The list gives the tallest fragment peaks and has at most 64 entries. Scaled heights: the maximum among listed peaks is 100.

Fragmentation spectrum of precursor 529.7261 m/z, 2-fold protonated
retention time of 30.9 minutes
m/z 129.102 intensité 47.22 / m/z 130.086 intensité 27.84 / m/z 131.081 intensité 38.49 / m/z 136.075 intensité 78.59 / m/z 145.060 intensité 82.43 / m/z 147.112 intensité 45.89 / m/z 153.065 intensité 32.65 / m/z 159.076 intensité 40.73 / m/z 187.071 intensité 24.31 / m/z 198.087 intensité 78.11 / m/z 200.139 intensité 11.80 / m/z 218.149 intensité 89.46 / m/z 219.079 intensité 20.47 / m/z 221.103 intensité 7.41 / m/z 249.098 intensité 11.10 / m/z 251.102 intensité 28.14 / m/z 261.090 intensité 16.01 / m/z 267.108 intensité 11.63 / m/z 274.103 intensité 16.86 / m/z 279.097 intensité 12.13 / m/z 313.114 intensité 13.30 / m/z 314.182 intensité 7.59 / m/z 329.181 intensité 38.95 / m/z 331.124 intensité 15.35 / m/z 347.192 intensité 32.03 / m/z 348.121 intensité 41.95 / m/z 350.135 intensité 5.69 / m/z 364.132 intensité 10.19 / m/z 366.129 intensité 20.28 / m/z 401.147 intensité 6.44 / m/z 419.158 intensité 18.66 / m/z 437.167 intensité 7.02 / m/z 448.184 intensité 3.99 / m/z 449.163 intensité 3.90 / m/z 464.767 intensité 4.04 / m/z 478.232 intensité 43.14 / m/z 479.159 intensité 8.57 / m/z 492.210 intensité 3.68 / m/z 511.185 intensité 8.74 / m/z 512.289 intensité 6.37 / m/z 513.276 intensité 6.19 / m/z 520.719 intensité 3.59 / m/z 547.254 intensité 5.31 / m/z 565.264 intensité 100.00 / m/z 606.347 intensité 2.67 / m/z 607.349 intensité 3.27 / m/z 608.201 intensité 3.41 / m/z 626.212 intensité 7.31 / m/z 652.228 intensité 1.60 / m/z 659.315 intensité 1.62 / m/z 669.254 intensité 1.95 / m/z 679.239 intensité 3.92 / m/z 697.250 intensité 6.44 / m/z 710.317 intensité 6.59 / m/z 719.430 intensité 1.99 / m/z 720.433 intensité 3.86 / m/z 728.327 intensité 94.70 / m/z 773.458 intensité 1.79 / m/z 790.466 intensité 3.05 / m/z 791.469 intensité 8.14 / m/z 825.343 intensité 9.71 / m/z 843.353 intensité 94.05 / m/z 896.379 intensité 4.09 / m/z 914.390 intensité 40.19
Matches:
1) GSADYSMEAK [99%]
PTMs: none | Molecular formula: C43H67N11O18S | Calculated mass: 1057.4386 Da | Mass error: -0.9 ppm | Intensity explained: 88% | Bond coverage: 8 of 9 | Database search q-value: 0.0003 | Order not shown by the fragments: G1-S2
Peak annotations: 129.102: y1-H2O+, 130.086: y1-NH3+, 131.081: int. SA-CO, 136.075: immonium Y, 145.060: b2+, 147.112: y1+, 159.076: int. SA, 187.071: int. AD, 198.087: b3-H2O+, 200.139: y2-H2O+, 218.149: y2+, 219.079: int. SM, 251.102: int. YS, 261.090: int. ME, 274.103: int. SAD, 279.097: int. DY, 313.114: b4-H2O+, 329.181: y3-H2O+, 331.124: b4+, 347.192: y3+, 348.121: int. SME, 350.135: int. ADY, 366.129: int. DYS, 419.158: int. SMEA, 437.167: int. SADY, 478.232: y4+, 492.210: y9-H2O++, 511.185: int. YSME, 520.719: p-H2O++, 547.254: y5-H2O+, 565.264: y5+, 710.317: y6-H2O+, 728.327: y6+, 825.343: y7-H2O+, 843.353: y7+, 896.379: y8-H2O+, 914.390: y8+

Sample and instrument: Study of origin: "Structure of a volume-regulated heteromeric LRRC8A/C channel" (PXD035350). Organisms in this study: Homo sapiens and Mus musculus. The peptides result from digestion with trypsin. The mass spectrometer used for acquisition was Orbitrap Exploris 480.